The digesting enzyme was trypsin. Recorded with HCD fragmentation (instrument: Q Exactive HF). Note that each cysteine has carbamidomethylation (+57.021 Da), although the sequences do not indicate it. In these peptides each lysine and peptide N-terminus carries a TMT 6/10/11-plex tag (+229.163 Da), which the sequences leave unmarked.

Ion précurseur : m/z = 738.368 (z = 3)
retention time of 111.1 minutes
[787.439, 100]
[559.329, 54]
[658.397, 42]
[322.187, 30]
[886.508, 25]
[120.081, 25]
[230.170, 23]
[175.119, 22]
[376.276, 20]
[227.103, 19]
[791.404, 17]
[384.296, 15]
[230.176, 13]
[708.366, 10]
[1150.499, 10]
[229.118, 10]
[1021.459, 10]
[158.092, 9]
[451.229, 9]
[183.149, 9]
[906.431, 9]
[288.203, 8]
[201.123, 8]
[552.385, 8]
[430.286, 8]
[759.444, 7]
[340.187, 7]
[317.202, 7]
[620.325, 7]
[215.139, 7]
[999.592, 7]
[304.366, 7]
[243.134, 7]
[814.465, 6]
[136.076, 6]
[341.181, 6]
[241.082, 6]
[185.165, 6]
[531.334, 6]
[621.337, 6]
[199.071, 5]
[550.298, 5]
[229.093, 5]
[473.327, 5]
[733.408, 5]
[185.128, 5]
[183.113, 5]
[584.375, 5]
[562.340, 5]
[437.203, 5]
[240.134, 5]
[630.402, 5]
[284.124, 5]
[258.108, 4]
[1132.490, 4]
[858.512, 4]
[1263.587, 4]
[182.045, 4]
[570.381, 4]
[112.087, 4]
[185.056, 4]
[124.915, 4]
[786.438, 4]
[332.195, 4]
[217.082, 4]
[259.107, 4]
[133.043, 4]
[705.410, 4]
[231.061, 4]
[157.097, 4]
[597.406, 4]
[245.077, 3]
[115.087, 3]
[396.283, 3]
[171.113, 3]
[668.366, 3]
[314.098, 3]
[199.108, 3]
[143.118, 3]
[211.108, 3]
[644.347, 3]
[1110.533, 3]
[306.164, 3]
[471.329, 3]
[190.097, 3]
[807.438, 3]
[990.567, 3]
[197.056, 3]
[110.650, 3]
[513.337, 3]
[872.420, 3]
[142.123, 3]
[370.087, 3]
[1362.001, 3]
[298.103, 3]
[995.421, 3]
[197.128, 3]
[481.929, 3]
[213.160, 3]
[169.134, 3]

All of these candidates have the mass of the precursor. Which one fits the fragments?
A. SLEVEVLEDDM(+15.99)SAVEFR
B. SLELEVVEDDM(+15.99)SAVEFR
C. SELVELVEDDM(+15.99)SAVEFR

Candidate A, SLEVEVLEDDM(+15.99)SAVEFR. Compare the matched b and y ions: 13 for A, 10 for B and 11 for C.

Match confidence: 99%
Peaks accounted for:
- y1, 175.119
- y2, 322.187
- y3, 451.229
- y4, 550.298
- y5, 621.337
- y6, 708.366
- b1, 317.202
- b2, 430.286
- b3, 559.329
- b4, 658.397
- b5, 787.439
- b6, 886.508
- b7, 999.592
- y1-NH3, 158.092
- y7-CH4SO, 791.404
- y8-CH4SO, 906.431
- y9-CH4SO, 1021.459
- y10-CH4SO, 1150.499
- y11-CH4SO, 1263.587
- a3, 531.334
- a4, 630.402
- a5, 759.444
- a6, 858.512
- internal-AV-CO, 143.118
- internal-AV, 171.113
- internal-VL-CO, 185.165
- internal-EV-CO, 201.123
- internal-EV-H2O, 211.108
- internal-VL, 213.160
- internal-LE-CO, 215.139
- internal-ED-CO, 217.082
- internal-EV, 229.118
- internal-DD, 231.061
- internal-LE, 243.134
- internal-ED, 245.077
- Imm-R-NH3, 112.087
- Imm-F, 120.081
- intact tag, 230.170